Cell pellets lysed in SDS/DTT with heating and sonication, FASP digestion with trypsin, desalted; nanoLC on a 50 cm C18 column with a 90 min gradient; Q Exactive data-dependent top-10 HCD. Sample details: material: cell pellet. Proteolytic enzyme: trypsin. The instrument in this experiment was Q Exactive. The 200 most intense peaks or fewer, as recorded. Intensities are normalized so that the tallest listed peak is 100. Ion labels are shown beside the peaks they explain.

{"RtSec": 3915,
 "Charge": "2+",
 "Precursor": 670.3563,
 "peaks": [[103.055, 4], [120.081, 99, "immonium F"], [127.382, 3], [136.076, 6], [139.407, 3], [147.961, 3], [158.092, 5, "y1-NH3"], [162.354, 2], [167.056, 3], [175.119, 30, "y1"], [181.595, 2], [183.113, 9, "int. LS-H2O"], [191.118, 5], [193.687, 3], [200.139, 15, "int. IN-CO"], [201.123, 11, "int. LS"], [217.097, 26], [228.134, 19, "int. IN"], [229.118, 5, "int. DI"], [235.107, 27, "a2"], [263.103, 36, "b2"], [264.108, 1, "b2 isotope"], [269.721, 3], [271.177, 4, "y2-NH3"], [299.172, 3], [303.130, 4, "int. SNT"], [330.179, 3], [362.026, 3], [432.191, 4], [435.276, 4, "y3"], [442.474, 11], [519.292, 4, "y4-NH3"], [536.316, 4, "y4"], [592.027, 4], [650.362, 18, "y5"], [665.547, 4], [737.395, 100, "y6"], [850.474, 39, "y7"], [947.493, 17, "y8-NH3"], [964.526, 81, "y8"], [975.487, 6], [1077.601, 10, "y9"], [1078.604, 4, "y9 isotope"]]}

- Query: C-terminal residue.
  R, that is, arginine.

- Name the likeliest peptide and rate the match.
  FDINLSNTFIR - near certain, 99%

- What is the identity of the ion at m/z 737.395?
  It is y6 at m/z 737.395: the last 6 residues (SNTFIR), charge 1+.

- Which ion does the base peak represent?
  Assignment for m/z 737.395: y6, i.e. the last 6 residues (SNTFIR), charge 1+.

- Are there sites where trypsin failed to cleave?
  Zero.

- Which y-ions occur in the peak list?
  y1, y3, y4, y5, y6, y7, y8 and y9.